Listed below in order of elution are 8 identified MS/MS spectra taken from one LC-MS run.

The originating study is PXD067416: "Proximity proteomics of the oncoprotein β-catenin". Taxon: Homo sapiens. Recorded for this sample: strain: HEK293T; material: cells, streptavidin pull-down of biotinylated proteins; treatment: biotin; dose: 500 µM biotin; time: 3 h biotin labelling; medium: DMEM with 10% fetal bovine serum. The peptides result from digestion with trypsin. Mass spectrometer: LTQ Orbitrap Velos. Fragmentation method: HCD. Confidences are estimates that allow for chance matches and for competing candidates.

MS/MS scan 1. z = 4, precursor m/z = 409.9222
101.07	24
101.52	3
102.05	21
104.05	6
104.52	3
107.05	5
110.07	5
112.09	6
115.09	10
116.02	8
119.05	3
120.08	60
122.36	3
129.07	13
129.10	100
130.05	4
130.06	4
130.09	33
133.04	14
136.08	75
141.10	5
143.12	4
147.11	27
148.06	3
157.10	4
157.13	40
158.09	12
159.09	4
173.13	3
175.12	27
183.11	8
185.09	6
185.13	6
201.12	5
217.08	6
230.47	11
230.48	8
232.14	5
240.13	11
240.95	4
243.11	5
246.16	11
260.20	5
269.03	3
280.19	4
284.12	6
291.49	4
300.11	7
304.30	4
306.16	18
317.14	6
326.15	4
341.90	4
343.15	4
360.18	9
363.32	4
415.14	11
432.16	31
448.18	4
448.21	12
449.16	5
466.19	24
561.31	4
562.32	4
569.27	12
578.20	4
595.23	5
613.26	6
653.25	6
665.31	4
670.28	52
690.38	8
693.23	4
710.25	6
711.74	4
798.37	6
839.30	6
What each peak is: 175.12 y1, 306.16 y2, 466.19 y3, 613.26 y4, 670.28 y5, 798.37 y6, 317.14 b2, 432.16 b3, 595.23 b4, 710.25 b5, 839.30 b6, 158.09 y1-NH3, 448.18 y3-H2O, 449.16 y3-NH3, 653.25 y5-NH3, 300.11 b2-NH3, 415.14 b3-NH3, 578.20 b4-NH3, 693.23 b5-NH3, 133.04 a1, 102.05 imm(E), 104.05 imm(M), 112.09 imm(R-NH3), 120.08 imm(F), 136.08 imm(Y)
Shortlist:
1) C(cam)RDYDEKGFC(cam)MR [99%]
Monoisotopic mass: 1635.6592 Da; Matched intensity: 46%; Source protein: RNA-binding protein 26 (RBM26, Q5T8P6); Precursor neutral mass: 1635.660 Da; Order not fixed by the main ion series: C1-R2

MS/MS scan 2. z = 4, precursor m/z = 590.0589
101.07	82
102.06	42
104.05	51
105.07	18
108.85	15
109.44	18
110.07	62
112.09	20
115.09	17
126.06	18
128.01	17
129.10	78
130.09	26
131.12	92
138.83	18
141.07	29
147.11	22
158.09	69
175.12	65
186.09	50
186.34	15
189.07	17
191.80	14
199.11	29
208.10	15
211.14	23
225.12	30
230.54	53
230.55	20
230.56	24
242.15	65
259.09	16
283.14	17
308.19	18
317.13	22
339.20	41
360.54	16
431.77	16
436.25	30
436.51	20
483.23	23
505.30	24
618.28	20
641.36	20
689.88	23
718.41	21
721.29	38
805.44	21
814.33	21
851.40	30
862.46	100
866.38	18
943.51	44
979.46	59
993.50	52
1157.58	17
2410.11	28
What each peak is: 175.12 y1, 943.51 y8, 641.36 y11++, 689.88 y12++, 242.15 b2, 851.40 b7, 979.46 b8, 158.09 y1-NH3, 225.12 b2-NH3, 308.19 PPL internal, 339.20 PLQ internal, 436.25 QPPL internal, 101.07 imm(Q), 102.06 imm(E), 104.05 imm(M), 110.07 imm(H), 112.09 imm(R-NH3)
Shortlist:
1) LQQQHSEQPPLQPSPVMTRR [90%]
Monoisotopic mass: 2356.2070 Da; Matched intensity: 40%; Source protein: Torsin-1A-interacting protein 1 (TOR1AIP1, Q5JTV8); Precursor neutral mass: 2356.206 Da; Order not fixed by the main ion series: L1-Q2, Q3-E7, P10-Q12, P13-R19

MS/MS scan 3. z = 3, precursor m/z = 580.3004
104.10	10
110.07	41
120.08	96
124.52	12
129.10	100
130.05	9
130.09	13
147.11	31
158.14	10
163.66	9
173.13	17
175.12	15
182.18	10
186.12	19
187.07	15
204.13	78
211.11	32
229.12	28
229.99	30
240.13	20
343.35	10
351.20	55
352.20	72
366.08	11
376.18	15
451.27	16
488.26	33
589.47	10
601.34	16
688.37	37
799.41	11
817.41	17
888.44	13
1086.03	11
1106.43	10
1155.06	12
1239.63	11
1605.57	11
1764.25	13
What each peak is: 175.12 y1, 488.26 y4, 601.34 y5, 688.37 y6, 817.41 y7, 888.44 y8, 799.41 y7-H2O, 240.13 b2-H2O, 120.08 imm(F)
Shortlist:
1) KEGGKFGFAESIANQR [90%]
Monoisotopic mass: 1737.8798 Da; Matched intensity: 26%; Source protein: Exosome complex component RRP45 (EXOSC9, Q06265); Precursor neutral mass: 1737.879 Da; Order not fixed by the main ion series: K1-F8, A13-Q15

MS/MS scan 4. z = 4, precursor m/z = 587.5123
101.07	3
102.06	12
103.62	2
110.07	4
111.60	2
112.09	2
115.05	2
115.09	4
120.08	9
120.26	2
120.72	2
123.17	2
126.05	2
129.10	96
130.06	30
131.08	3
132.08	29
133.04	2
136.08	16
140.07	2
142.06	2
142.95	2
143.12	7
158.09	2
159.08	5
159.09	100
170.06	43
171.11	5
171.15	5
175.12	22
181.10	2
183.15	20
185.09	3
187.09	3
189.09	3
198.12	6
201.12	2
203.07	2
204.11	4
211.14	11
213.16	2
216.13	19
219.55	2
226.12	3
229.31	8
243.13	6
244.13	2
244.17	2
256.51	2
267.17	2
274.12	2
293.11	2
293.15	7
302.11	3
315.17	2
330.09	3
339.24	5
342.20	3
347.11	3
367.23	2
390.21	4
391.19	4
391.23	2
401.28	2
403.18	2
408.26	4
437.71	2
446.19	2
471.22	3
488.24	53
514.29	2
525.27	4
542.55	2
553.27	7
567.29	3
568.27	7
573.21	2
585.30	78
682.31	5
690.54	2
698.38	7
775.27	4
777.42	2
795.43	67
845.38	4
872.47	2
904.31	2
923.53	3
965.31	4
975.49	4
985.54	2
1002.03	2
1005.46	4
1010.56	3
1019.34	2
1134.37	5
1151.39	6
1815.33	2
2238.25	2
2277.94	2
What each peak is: 175.12 y1, 391.19 y3, 488.24 y4, 585.30 y5, 293.15 y5++, 698.38 y6, 795.43 y7, 923.53 y8, 1010.56 y9, 347.11 b2, 1151.39 b9, 158.09 y1-NH3, 471.22 y4-NH3, 567.29 y5-H2O, 568.27 y5-NH3, 777.42 y7-H2O, 573.21 b4-NH3, 775.27 b6-NH3, 904.31 b7-NH3, 1019.34 b8-NH3, 1134.37 b9-NH3, 183.15 PL-CO internal, 185.09 PS internal, 198.12 KS-H2O internal, 203.07 SD internal, 211.14 PL internal, 216.13 KS internal, 244.13 DK internal, 274.12 WS internal, 302.11 DW internal, 339.24 KPL internal, 446.19 DKSD internal, 102.06 imm(E), 112.09 imm(R-NH3), 133.04 imm(C(cam)), 159.09 imm(W)
Shortlist:
1) WC(cam)DKSDEDDWSKPLPPSER [99%]
Monoisotopic mass: 2346.0223 Da; Matched intensity: 55%; Source protein: ATP-dependent RNA helicase DDX3X (DDX3X, O00571); Precursor neutral mass: 2346.020 Da; Order not fixed by the main ion series: W1-C2, D3-D9, S17-E18

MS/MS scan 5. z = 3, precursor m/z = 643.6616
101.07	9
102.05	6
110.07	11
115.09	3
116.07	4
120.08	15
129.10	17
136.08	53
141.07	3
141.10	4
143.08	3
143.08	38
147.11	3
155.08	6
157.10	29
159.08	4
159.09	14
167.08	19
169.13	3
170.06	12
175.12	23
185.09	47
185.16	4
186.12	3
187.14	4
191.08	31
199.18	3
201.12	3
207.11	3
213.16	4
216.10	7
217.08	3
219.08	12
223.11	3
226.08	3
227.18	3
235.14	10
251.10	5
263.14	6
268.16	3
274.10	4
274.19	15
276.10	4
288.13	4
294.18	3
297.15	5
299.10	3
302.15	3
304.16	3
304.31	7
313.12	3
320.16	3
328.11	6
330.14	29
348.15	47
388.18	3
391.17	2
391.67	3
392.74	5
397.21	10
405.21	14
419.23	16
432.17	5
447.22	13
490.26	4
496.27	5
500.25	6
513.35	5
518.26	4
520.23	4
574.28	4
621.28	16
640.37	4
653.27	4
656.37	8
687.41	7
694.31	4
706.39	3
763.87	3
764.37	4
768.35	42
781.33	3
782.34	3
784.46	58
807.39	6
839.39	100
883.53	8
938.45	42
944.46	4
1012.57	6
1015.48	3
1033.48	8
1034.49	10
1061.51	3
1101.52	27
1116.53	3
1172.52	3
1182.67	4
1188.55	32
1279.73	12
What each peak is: 147.11 y1, 513.35 y4, 687.41 y6, 784.46 y7, 392.74 y7++, 883.53 y8, 1012.57 y9, 1182.67 y11, 1279.73 y12, 640.37 y12++, 219.08 b2, 276.10 b3, 129.10 y1-H2O, 191.08 a2, 102.05 imm(E)
Shortlist:
1) SMGTGDTPGLEVPSSPLRK [90%]
Monoisotopic mass: 1927.9673 Da; Matched intensity: 17%; Source protein: Zinc finger C3HC-type protein 1 (ZC3HC1, Q86WB0); Precursor neutral mass: 1927.963 Da; Order not fixed by the main ion series: S1-M2, T4-T7, G9-L10, P16-R18

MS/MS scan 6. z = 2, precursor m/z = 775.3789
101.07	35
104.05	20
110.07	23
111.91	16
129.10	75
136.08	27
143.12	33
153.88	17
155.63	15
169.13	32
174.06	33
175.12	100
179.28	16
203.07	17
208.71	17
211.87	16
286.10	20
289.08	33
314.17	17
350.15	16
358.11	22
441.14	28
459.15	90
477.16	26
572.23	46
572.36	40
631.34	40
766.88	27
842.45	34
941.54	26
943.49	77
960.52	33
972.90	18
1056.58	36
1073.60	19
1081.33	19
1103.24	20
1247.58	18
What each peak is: 175.12 y1, 572.36 y4, 960.52 y8, 1073.60 y9, 631.34 y11++, 174.06 b1, 289.08 b2, 477.16 b4, 1247.58 b11, 842.45 y7-NH3, 943.49 y8-NH3, 1056.58 y9-NH3, 358.11 b3-H2O, 459.15 b4-H2O, 572.23 b5-H2O, 766.88 precursor-NH3++, 203.07 DS internal, 101.07 imm(Q), 104.05 imm(M)
Shortlist:
1) (ac)-MDSTLTASEIRQR [90%]
Monoisotopic mass: 1548.7566 Da; Matched intensity: 62%; Source protein: Alanine--tRNA ligase, cytoplasmic (AARS1, P49588); Precursor neutral mass: 1548.743 Da; Order not fixed by the main ion series: S3-T4, T6-E9, I10-R11

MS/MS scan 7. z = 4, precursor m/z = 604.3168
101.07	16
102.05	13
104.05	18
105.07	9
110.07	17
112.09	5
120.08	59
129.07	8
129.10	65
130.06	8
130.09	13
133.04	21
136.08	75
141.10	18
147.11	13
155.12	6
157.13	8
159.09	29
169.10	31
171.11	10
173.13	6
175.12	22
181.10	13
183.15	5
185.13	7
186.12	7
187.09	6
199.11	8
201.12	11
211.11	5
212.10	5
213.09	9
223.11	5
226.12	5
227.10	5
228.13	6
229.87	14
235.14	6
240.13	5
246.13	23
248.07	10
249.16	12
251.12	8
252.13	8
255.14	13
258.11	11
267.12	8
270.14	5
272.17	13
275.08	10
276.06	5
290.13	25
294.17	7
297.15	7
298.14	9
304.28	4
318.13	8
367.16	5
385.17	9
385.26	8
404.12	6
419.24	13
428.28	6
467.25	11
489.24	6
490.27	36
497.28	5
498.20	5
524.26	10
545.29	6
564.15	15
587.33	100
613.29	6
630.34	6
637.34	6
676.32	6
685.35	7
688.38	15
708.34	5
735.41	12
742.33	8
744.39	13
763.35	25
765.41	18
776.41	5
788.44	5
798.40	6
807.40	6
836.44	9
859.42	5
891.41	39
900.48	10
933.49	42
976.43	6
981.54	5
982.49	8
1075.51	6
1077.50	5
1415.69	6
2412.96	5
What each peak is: 175.12 y1, 272.17 y2, 419.24 y3, 490.27 y4, 587.33 y5, 294.17 y5++, 688.38 y6, 129.07 b2, 900.48 b9, 1415.69 b14, 708.34 b14++, 807.40 b16++, 255.14 y2-NH3, 981.54 y9-H2O, 798.40 b16-H2O++, 101.07 a2, 252.13 TPA-H2O internal, 270.14 TPA internal, 298.14 PAE internal, 385.17 PAES internal, 102.05 imm(E), 104.05 imm(M), 112.09 imm(R-NH3), 120.08 imm(F)
Shortlist:
1) AGSSVDRKVPAESMPTLTPAFPR [90%]
Monoisotopic mass: 2413.2424 Da; Matched intensity: 31%; Source protein: Lysine-specific demethylase 3B (KDM3B, Q7LBC6); Precursor neutral mass: 2413.238 Da; Order not fixed by the main ion series: A1-G2, S3-V9, P10-M14, P15-T16

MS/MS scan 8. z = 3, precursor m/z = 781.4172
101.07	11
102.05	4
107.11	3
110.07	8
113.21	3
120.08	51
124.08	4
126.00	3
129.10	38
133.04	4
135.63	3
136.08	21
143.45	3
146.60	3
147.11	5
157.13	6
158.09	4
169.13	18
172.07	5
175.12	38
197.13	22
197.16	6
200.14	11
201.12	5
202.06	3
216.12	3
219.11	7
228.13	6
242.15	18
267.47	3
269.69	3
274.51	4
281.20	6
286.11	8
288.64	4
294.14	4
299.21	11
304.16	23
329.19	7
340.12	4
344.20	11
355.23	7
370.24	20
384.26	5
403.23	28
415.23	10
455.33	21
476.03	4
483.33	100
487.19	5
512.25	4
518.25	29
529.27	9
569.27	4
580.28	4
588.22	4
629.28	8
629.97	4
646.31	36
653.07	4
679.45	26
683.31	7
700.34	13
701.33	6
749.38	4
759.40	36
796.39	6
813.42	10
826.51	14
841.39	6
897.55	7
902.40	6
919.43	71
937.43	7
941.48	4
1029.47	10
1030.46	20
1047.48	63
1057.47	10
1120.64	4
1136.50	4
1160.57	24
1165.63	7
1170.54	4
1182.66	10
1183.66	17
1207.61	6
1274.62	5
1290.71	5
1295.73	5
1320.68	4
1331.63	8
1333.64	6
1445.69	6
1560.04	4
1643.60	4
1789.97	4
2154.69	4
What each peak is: 175.12 y1, 304.16 y2, 403.23 y3, 518.25 y4, 646.31 y5, 759.40 y6, 919.43 y7, 1047.48 y8, 1160.57 y9, 1274.62 y10, 1331.63 y11, 200.14 b2, 299.21 b3, 370.24 b4, 483.33 b5, 679.45 b7, 826.51 b8, 897.55 b9, 1182.66 b12, 1295.73 b13, 158.09 y1-NH3, 629.28 y5-NH3, 902.40 y7-NH3, 1029.47 y8-H2O, 1030.46 y8-NH3, 281.20 b3-H2O, 1165.63 b12-NH3, 455.33 a5, 169.13 PV-CO internal, 172.07 NG internal, 197.13 PV internal, 219.11 FA internal, 228.13 NI internal, 242.15 IQ internal, 286.11 NGN internal, 344.20 PVF internal, 355.23 AVAI internal, 415.23 PVFA internal, 529.27 PVFAN internal, 101.07 imm(Q), 102.05 imm(E), 120.08 imm(F), 133.04 imm(C(cam))
Shortlist:
1) KAVAIPVFANGNIQC(cam)LQDVER [99%]
Monoisotopic mass: 2341.2213 Da; Matched intensity: 72%; Source protein: tRNA-dihydrouridine(16/17) synthase [NAD(P)(+)]-like (DUS1L, Q6P1R4); Precursor neutral mass: 2341.230 Da; Order not fixed by the main ion series: K1-A2, P6-V7